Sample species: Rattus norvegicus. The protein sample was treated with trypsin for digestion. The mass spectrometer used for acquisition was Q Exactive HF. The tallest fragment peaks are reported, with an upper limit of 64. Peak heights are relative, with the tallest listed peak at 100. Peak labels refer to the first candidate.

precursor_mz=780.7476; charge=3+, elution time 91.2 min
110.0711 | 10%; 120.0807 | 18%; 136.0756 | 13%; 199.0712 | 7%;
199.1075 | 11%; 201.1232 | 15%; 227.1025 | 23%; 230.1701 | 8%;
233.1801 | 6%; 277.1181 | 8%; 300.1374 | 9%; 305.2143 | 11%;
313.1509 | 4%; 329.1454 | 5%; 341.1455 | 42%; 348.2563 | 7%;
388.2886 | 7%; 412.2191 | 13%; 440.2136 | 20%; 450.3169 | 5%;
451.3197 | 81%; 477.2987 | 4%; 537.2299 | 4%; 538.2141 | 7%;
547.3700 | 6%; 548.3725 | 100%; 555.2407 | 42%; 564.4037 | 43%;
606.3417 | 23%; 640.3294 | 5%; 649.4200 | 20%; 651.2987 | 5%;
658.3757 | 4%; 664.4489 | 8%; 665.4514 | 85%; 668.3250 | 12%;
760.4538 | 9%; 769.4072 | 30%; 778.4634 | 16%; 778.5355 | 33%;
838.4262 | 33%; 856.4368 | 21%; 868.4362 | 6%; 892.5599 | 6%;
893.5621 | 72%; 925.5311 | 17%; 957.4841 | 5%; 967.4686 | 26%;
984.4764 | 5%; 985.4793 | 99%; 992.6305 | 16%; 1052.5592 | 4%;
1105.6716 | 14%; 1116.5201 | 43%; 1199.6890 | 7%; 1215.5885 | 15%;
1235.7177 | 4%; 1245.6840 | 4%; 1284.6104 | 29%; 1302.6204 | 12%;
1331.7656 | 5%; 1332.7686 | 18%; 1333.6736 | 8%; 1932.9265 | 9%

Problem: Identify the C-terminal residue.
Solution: Lysine [K].

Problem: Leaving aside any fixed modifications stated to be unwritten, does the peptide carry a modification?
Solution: Yes, as follows: a TMTpro tag on the N-terminus and a TMTpro tag on K15.

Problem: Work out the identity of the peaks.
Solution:
120.0807 immonium F
136.0756 immonium Y
199.1075 int. TP
201.1232 int. SL
277.1181 int. FE
305.2143 intact tag
451.3197 y1
477.2987 b2
548.3725 y2
606.3417 b3
649.4200 y3
760.4538 y4-18
769.4072 b4
778.4634 y4
838.4262 b5-18
856.4368 b5
925.5311 y5
957.4841 a6
967.4686 b6-18
985.4793 b6
1116.5201 b7
1215.5885 b8
1284.6104 b9-18
1302.6204 b9

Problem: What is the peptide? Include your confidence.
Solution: [TMTpro]-TAEYSEMVSLFETPK[TMTpro]
Confidence in the match: secure

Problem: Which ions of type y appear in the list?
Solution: y1, y2, y3, y4 and y5.

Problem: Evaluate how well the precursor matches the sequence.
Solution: Referenced to the computed m/z of 780.7478, the error is -0.3 ppm.